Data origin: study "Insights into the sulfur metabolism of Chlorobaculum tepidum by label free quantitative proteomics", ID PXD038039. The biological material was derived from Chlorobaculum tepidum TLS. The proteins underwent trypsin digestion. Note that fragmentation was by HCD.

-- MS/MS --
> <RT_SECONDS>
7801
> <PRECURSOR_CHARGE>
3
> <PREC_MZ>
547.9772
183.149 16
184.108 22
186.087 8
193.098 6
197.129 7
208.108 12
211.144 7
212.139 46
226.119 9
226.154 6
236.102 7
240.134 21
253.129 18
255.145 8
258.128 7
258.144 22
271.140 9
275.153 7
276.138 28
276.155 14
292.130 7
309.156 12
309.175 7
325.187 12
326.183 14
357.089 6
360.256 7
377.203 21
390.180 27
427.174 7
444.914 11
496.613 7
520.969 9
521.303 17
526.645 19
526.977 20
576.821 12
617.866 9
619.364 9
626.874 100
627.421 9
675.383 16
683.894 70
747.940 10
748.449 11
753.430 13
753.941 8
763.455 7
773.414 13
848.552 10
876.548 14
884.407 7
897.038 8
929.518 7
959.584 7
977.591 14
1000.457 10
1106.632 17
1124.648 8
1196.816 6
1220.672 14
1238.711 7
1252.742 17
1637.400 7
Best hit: M(+15.99)KNPLLRPWLTEK
Assignment confidence: 0.99
Theoretical neutral mass: 1640.9072 Da | Mass error: +1.5 ppm | Matched intensity: 46% | Order not shown by the fragments: P4-L6, P8-W9, E12-K13
Interpreted peaks: 183.149 = PL-CO internal; 211.144 = PL internal; 212.139 = b2-CH4SO; 258.128 = b2-H2O; 258.144 = y2-H2O; 276.138 = b2; 276.155 = y2; 325.187 = NPL internal; 326.183 = b3-CH4SO; 377.203 = y3; 390.180 = b3; 526.645 = parent-CH4SO³⁺; 526.977 = parent-CH4SO³⁺ iso1; 576.821 = b9²⁺; 617.866 = y10-H2O²⁺; 626.874 = y10²⁺; 747.940 = y12²⁺; 773.414 = y6; 929.518 = y7; 1252.742 = y10